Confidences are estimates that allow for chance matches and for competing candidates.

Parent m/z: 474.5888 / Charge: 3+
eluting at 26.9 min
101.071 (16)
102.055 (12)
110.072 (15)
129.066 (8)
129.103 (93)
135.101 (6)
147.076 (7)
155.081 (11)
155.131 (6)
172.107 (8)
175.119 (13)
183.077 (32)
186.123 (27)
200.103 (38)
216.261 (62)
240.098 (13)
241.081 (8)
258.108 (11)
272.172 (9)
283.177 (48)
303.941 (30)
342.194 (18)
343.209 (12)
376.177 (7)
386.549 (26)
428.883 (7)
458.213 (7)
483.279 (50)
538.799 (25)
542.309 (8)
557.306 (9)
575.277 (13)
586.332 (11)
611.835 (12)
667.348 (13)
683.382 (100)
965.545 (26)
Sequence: AQEQPGKPSVQPR (prob. 99%)
Modified residues: none; Molecular formula: C60H100N20O20; Theoretical neutral mass: 1420.7423 Da; Bond coverage: 6 of 12; Order not shown by the fragments: A1-Q2, E3-Q4, P5-K7, S9-Q11
Peaks accounted for: 175.119: y1; 272.172: y2; 586.332: y5; 683.382: y6; 342.194: y6++; 965.545: y9; 483.279: y9++; 611.835: y11++; 200.103: b2; 538.799: y10-NH3++; 667.348: y12-NH3++; 183.077: b2-NH3; 172.107: a2; 155.081: int(PG); 186.123: int(GK); 240.098: int(QE-H2O); 258.108: int(QE); 283.177: int(PGK); 101.071: imm(Q); 102.055: imm(E)

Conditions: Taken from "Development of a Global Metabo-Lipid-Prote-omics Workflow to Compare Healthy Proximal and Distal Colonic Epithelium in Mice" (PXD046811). Biological source: Mus musculus. Recorded for this sample: genotype: wild type; health: healthy. Digestion of the proteins employed trypsin. The instrument in this experiment was Q Exactive HF-X; ions were fragmented by HCD.